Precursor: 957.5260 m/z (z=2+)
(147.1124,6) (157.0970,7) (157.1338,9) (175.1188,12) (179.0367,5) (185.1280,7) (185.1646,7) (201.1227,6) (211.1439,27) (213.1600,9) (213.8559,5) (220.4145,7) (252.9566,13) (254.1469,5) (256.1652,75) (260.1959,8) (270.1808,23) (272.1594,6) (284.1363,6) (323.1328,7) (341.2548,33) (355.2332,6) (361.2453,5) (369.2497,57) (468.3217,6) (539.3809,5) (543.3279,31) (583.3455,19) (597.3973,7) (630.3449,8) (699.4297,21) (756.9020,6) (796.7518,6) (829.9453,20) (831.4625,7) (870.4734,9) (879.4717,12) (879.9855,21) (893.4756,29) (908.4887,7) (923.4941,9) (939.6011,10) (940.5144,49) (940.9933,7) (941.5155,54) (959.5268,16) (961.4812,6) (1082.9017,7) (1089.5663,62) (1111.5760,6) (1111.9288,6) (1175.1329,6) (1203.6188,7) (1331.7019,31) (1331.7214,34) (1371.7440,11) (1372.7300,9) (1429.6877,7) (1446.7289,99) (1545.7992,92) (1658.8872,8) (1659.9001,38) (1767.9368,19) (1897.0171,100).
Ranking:
- VGVLVDNKMQMRPWLK, 0.99
Modified residues: none
Formula: C86H144N24O21S2
Calculated monoisotopic mass: 1913.0379 Da
Error: -0.3 ppm
Intensity explained: 52%
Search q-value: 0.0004
From protein: Vitellogenin (NEMVEDRAFT_v1g205229, A7S177)
Neutral mass: 1913.037 Da
Peak annotations:
- y1, 147.1124
- b2, 157.0970
- int(VL-28), 185.1646
- int(VL), 213.1600
- b3, 256.1652
- y2, 260.1959
- int(GVL), 270.1808
- int(PW), 284.1363
- a4, 341.2548
- b4, 369.2497
- b5, 468.3217
- y4, 543.3279
- b6, 583.3455
- y5, 699.4297
- y13^2, 829.9453
- y14-18^2, 870.4734
- y14^2, 879.4717
- y8, 1089.5663
- y10, 1331.7019
- y11, 1446.7289
- y12, 1545.7992
- y13, 1658.8872
- b15, 1767.9368

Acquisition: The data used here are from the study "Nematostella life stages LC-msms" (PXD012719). Organism: Nematostella vectensis. The digestion used trypsin. For these measurements the instrument was Q Exactive. Fragments with a clear isotope pattern were recalculated as singly charged ions.